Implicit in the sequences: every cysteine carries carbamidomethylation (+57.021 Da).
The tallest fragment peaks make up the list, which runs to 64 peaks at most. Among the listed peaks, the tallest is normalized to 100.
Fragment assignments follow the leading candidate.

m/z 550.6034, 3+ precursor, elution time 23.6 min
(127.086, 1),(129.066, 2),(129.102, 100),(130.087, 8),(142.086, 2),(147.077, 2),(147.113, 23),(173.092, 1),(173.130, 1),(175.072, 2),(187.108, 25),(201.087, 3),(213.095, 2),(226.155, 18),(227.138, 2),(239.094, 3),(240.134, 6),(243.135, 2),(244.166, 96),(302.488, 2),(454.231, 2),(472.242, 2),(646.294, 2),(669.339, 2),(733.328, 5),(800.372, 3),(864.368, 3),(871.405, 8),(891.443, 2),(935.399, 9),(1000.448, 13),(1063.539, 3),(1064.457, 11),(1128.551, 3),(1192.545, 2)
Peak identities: 129.102: y1-H2O, 130.087: y1-NH3, 147.113: y1, 173.092: internal EA-CO, 187.108: a2, 201.087: internal EA, 226.155: y2-H2O, 227.138: y2-NH3, 244.166: y2, 454.231: b4-H2O, 472.242: b4
Proposed peptides:
* DVKEAM[+15.9949]SNLRMDPK [40%]
* DVKEAMSNLRM[+15.9949]DPK [20%]
The site of the modification is ambiguous.

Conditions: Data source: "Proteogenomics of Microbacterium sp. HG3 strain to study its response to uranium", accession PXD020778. Material from Microbacterium sp. was analysed. Experimental condition: strain: HG3. Proteolysis: trypsin. The instrument used was Q Exactive HF.